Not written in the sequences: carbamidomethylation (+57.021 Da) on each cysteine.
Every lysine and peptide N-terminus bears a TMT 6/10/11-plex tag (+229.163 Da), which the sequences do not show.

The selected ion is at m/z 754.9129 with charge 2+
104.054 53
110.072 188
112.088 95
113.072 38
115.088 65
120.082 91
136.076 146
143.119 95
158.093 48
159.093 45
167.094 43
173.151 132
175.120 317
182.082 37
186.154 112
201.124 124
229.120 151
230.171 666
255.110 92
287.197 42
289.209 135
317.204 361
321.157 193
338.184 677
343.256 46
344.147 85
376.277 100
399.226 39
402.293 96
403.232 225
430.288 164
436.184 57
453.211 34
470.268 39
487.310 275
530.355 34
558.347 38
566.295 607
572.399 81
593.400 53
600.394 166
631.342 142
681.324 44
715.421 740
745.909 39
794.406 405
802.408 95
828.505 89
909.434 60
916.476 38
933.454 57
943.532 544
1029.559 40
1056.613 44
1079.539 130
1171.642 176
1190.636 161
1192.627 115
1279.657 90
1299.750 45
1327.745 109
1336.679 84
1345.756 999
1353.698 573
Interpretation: SLGIDIDLDRY (confidence 99%)
PTMs: only the fixed ones | Chemical formula: C64[13C]4H110N15[15N]O22 | Error: +1.8 ppm | Share of listed intensity explained: 62% | Bond coverage: 10 of 10 | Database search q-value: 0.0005 | Protein: DNA-directed RNA polymerase subunit beta (rpoB, Q0K606) | Location: 1358-1368 | Species: Cupriavidus necator | Precursor neutral mass: 1507.811 Da | Residues whose order the peaks leave open: none
What each peak is:
- 715.421: b5
- 338.184: y2
- 230.171: cleaved tag
- 566.295: y4
- 943.532: b7
- 794.406: y6
- 317.204: b1
- 487.310: b3
- 321.157: y2-NH3
- 1171.642: b9
- 600.394: b4
- 430.288: b2
- 229.120: internal ID
- 136.076: imm. Y
- 289.209: a1
- 1079.539: y9
- 201.124: internal ID-CO
- 1192.627: y10
- 1327.745: b10
- 402.293: a2
- 112.088: imm. R-NH3
- 828.505: b6
- 344.147: internal DID
- 572.399: a4
- 909.434: y7
- 436.184: y3-NH3
- 1299.750: a10
- 681.324: y5
- 1056.613: b8
- 745.909: precursor-H2O 2+
- 399.226: internal LGID
- 182.082: y1
- 453.211: y3

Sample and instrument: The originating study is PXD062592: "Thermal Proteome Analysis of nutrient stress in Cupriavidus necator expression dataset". Derived from Cupriavidus necator H16. Sample conditions: strain: H16; material: cells. Digestion of the proteins employed trypsin. Measurements were performed with Q Exactive as the instrument. Where isotope peaks gave a fragment's charge, it was converted to its singly charged m/z.